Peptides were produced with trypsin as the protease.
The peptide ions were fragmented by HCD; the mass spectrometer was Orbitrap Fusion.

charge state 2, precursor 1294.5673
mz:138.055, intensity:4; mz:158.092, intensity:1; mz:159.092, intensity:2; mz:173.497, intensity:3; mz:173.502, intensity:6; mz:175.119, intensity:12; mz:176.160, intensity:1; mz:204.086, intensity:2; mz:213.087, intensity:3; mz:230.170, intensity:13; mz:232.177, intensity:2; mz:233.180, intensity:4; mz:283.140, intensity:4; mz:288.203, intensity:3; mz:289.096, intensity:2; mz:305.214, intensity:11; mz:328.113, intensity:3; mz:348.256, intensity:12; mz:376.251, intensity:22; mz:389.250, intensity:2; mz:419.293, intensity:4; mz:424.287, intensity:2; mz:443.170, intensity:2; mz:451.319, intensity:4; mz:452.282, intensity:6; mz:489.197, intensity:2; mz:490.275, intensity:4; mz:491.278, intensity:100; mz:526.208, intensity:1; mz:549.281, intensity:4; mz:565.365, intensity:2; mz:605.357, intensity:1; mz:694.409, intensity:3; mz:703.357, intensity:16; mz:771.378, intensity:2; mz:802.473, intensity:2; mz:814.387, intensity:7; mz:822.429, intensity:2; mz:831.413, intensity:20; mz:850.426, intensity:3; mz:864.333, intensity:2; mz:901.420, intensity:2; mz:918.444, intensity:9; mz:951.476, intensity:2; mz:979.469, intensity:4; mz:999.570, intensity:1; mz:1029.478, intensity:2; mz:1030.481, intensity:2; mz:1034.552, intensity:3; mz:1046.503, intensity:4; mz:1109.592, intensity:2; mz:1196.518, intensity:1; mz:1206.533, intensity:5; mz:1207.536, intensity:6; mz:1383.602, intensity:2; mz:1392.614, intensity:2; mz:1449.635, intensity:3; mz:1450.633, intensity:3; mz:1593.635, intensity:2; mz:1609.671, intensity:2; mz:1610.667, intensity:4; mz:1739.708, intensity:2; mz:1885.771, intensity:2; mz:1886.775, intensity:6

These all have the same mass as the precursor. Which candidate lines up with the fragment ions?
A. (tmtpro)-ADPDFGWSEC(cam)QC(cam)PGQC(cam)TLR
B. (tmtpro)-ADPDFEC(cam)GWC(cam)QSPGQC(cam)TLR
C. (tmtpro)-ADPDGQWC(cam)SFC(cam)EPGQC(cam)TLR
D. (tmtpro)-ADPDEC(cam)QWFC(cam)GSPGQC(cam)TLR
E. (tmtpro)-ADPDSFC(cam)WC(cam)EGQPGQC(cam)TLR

Option B, (tmtpro)-ADPDFEC(cam)GWC(cam)QSPGQC(cam)TLR. Matched fragment ions of the b and y series: 10 for A, 18 for B, 9 for C, 10 for D and 9 for E.

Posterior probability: 0.99
Marked peaks:
158.092 y1-17
159.092 W immonium
175.119 y1
213.087 int(DP)
283.140 int(PGQ)
288.203 y2
289.096 int(C(cam)Q)
305.214 whole tag
328.113 int(DPD)
348.256 a1
376.251 b1
389.250 y3
443.170 int(PGQC(cam))
489.197 int(PDFE)
491.278 b2
549.281 y4
703.357 b4
814.387 y7-17
822.429 a5
831.413 y7
850.426 b5
901.420 y8-17
918.444 y8
951.476 a6
979.469 b6
1029.478 y9-17
1030.481 y9-17+i
1046.503 y9
1196.518 b8
1206.533 y10
1207.536 y10+i
1392.614 y11
1449.635 y12
1450.633 y12+i
1609.671 y13
1739.708 b12-18
1885.771 y15